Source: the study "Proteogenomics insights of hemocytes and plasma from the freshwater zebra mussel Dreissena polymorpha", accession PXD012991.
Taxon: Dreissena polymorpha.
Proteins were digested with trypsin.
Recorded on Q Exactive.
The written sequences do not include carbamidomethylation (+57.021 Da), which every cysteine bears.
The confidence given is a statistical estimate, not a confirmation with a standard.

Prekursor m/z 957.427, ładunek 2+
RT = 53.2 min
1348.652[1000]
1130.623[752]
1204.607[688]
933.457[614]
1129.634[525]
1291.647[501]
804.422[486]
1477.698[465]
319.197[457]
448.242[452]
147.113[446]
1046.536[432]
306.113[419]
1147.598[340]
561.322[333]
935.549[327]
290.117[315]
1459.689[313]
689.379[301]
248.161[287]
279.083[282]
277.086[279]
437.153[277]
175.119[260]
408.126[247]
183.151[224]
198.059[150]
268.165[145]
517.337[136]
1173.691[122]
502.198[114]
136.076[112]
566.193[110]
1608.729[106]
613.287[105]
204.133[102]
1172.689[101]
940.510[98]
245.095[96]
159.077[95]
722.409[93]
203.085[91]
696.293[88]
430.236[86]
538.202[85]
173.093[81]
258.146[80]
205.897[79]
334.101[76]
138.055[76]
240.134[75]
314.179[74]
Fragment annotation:
| m/z | ion |
|---|---|
| 147.113 | y1 +K |
| 248.161 | y2 +T |
| 319.197 | y3 +A |
| 448.242 | y4 +E |
| 561.322 | y5 +L |
| 689.379 | y6 +Q |
| 804.422 | y7 +D |
| 933.457 | y8 +E |
| 1046.536 | y9 +L |
| 1147.598 | y10 +T |
| 1204.607 | y11 +G |
| 1291.647 | y12 +S |
| 1348.652 | y13 +G |
| 1477.698 | y14 +E |
| 1608.729 | y15 +M |
| 159.077 | b2 +SA |
| 306.113 | b3 +M[Oxidation] |
| 437.153 | b4 +M |
| 566.193 | b5 +E |
| 430.236 | y4-18 |
| 1459.689 | y14-18 |
| 502.198 | b5-64 |
| 538.202 | a5 |
| 173.093 | internal AT |
| 279.083 | internal M[Oxidation]M |
| 408.126 | internal M[Oxidation]ME |
Match: SAM[Oxidation]MEGSGTLEDQLEATK
Match confidence: tentative
Other contenders: SAMM[Oxidation]EGSGTLEDQLEATK (doubtful)
The fragments leave the site open.
Protein match: SH3 domain-containing protein (DPMN_194384, A0A9D3XYY4)